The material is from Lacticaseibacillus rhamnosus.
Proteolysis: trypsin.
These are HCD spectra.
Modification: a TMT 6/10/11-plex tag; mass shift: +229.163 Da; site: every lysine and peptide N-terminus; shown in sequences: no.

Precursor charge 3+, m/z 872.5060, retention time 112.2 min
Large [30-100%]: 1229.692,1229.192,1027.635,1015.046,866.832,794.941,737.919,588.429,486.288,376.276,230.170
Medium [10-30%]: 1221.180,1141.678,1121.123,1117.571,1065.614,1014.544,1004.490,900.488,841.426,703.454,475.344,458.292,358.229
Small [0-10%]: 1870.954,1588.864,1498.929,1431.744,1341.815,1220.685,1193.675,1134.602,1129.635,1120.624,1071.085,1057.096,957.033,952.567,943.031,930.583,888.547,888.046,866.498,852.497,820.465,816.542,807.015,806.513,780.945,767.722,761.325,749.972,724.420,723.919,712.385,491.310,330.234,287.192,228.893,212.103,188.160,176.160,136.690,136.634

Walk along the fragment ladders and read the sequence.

With a charge of 3+, the precursor at m/z 872.5060 amounts to 2614.496 Da as a neutral molecule.

y ladder (C-terminus first), start = water + proton (19.018):
y1 376.276: +357.258 = K(+229.16)
y2 475.344: +99.068 = V
y3 588.429: +113.085 = L/I
y4 703.454: +115.025 = D
y5 816.542: +113.088 = L/I
y6 930.583: +114.041 = N
y7 1027.635: +97.052 = P
y8 1141.678: +114.043 = N
y9 1498.929: +357.251 = K(+229.16)
End of the y ladder to MH+: 1116.57 = an unresolved gap

The b-ion series, read from the N-terminus, with a start of 1.007 (one proton):
b1 287.192: +286.185 = G with the terminal +229.16
b2 358.229: +71.037 = A
b3 486.288: +128.059 = Q
b5 712.385: +226.097 = maybe E + P; order not shown
b6 841.426: +129.041 = E
b7 1004.490: +163.064 = Y
b8 1117.571: +113.081 = L/I
b10 1588.864: +471.293 = maybe K(+229.16) + N; order not shown

These steps get as far as GAQ[gap 226.097]EYLKNPNLDLVK, leaving the gaps open. Each L may be isoleucine.

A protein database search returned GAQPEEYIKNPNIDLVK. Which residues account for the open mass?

PE weighs 226.095, for the gap of 226.097.
Peptide mass: 2614.494 Da (calculated).

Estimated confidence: 99%
Peak annotations:
794.94 → b10²⁺
866.83 → precursor-NH3³⁺
230.17 → tag ion
486.29 → b3
1027.64 → y7
1015.05 → b14²⁺ iso1
588.43 → y3
376.28 → y1
737.92 → b9²⁺
1014.54 → b14²⁺
1065.61 → y14²⁺
703.45 → y4
900.49 → b12²⁺
1141.68 → y8
358.23 → b2
475.34 → y2
1121.12 → y15-NH3²⁺
841.43 → b6
1004.49 → b7
1117.57 → b8
458.29 → a3
749.97 → y9²⁺
1071.09 → b15²⁺
957.03 → b13²⁺
888.55 → y11²⁺ iso1
1129.64 → y15²⁺
712.39 → b5
816.54 → y5
330.23 → a2
888.05 → y11²⁺
930.58 → y6
952.57 → y12²⁺
1120.62 → b16²⁺
287.19 → b1
807.02 → y10²⁺ iso1
866.50 → precursor-H2O³⁺
806.51 → y10²⁺
1498.93 → y9
1057.10 → y14-NH3²⁺
212.10 → int. NP
1588.86 → b10